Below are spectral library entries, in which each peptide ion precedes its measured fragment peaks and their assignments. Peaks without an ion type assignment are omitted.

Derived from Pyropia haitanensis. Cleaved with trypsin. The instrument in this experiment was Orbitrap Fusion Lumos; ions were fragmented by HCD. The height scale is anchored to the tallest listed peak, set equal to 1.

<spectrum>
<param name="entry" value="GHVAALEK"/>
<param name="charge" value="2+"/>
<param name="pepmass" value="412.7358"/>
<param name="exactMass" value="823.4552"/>
<peak_mz>630.380 612.372 549.311 531.313 513.307 460.277 436.231 408.235 389.239 385.210 384.226 379.208 365.193 355.235 308.171 294.157 276.154 266.163 258.145 256.165 242.150 237.135 209.140 195.088 185.129 171.113 167.093 157.133 147.113 143.119 143.082 130.086 129.102 110.071 102.055</peak_mz>
<relInt>0.28 0.01 0.11 0.22 0.02 0.11 0.30 0.05 0.11 0.06 0.08 0.03 0.13 0.03 0.01 0.27 0.20 0.02 0.22 0.06 0.18 0.09 0.10 1.00 0.03 0.06 0.35 0.02 0.30 0.01 0.01 0.23 0.28 0.18 0.07</relInt>
<ion>"y6" "y6-H2O" "b6" "y5" "y5-H2O" "y4" "b5" "a5" "y3" "internal AALE" "y7²⁺" "internal HVAA" "b4" "internal VAAL" "internal HVA" "b3" "y2" "y5²⁺" "y2-H2O" "internal AAL" "internal VAA" "internal HV" "internal HV-CO" "b2" "internal AL" "internal VA" "a2" "internal AL-CO" "y1" "internal VA-CO" "internal AA" "y1-NH3" "y1-H2O" "imm. H" "imm. E"</ion>
</spectrum>
Assignment confidence: high

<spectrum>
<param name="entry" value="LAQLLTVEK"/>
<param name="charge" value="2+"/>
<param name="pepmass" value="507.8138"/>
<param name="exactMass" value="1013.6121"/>
<peak_mz>901.536 830.502 813.471 702.443 589.357 476.274 426.268 406.749 375.223 355.238 313.189 276.157 258.145 242.150 201.124 200.104 185.128 173.129 157.133 147.112 130.085 129.101 101.070</peak_mz>
<relInt>0.87 0.80 0.55 1.00 0.90 0.64 0.12 0.60 0.39 0.09 0.47 0.26 0.21 0.10 0.10 0.18 0.62 0.10 0.90 0.29 0.10 0.18 0.31</relInt>
<ion>"y8" "y7" "y7-NH3" "y6" "y5" "y4" "b4" "y7-H2O²⁺" "y3" "internal QLL" "b3" "y2" "y2-H2O" "internal QL" "internal TV" "internal AQ" "b2" "internal TV-CO" "a2" "y1" "y1-NH3" "y1-H2O" "imm. Q"</ion>
</spectrum>
Assignment confidence: high

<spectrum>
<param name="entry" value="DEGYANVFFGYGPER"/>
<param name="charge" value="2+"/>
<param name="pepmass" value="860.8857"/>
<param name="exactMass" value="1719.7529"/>
<peak_mz>1256.607 1185.569 1168.543 1071.526 972.464 825.393 732.282 678.323 621.301 465.162 458.237 441.209 437.165 401.218 350.136 302.099 284.088 245.077 221.091 217.082 193.096 175.118</peak_mz>
<relInt>0.56 0.45 0.07 0.26 1.00 0.44 0.05 0.33 0.06 0.05 0.17 0.09 0.09 0.05 0.04 0.34 0.05 0.27 0.05 0.12 0.07 0.12</relInt>
<ion>"y11" "y10" "y10-NH3" "y9" "y8" "y7" "b7-NH3" "y6" "y5" "b4" "y4" "y4-NH3" "a4" "y3" "internal EGY" "b3" "b3-H2O" "b2" "internal GY" "a2" "internal GY-CO" "y1"</ion>
</spectrum>
Assignment confidence: high

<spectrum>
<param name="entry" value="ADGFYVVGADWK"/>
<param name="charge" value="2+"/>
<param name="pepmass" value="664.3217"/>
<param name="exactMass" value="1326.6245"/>
<peak_mz>1141.559 1084.537 937.472 919.453 774.418 675.350 576.280 554.235 536.215 519.258 501.249 467.229 448.219 391.162 373.157 368.162 343.165 333.194 320.127 316.166 315.185 311.142 302.114 283.146 274.118 263.142 244.093 235.146 205.098 187.071 177.102 147.113 136.075 129.102 120.080</peak_mz>
<relInt>0.08 0.06 1.00 0.07 0.57 0.70 0.44 0.07 0.04 0.09 0.06 0.06 0.17 0.09 0.04 0.11 0.11 0.41 0.09 0.05 0.03 0.06 0.04 0.03 0.06 0.06 0.31 0.06 0.04 0.15 0.14 0.05 0.19 0.04 0.26</relInt>
<ion>"y10" "y9" "y8" "y8-H2O" "y7" "y6" "y5" "b5" "b5-H2O" "y4" "y4-H2O" "internal GFYV" "y3" "b4" "b4-H2O" "internal GFY" "internal VGAD" "y2" "internal DGF" "y2-NH3" "y2-H2O" "internal FY" "internal DW" "internal FY-CO" "internal DW-CO" "internal YV" "b3" "internal YV-CO" "internal GF" "b2" "internal GF-CO" "y1" "imm. Y" "y1-H2O" "imm. F"</ion>
</spectrum>
Assignment confidence: high